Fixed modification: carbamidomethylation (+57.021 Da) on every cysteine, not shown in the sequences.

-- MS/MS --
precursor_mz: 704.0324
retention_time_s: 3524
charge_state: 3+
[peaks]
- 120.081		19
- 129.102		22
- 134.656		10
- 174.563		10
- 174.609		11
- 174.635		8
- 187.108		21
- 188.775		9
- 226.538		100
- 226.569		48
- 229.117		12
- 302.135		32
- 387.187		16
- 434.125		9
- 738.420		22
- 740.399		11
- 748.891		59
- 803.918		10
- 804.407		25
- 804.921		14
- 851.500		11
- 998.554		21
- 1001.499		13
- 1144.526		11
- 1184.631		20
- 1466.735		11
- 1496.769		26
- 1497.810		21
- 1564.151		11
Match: VSDLAQPSQGEFLFASTGKK
Chance of being right: 90%
Close rivals: -
Modifications: none; Formula: C94H148N24O31; Calculated mass: 2109.0742 Da; Explained intensity: 48%; Bond coverage: 6 of 19; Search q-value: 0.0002
What each peak is:
y7 738.420
y8 851.500
y11 1184.631
y14 1496.769
y14²⁺ 748.891
b2 187.108
b3 302.135
y1-H2O 129.102
y15-H2O²⁺ 803.918
y15-NH3²⁺ 804.407
internal DL 229.117
internal SDLA 387.187
Imm-F 120.081

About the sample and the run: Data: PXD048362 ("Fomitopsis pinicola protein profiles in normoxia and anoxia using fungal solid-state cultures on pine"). Sample organism: Fomitopsis pinicola. The proteins were cleaved with trypsin. MS used: Orbitrap Exploris 480.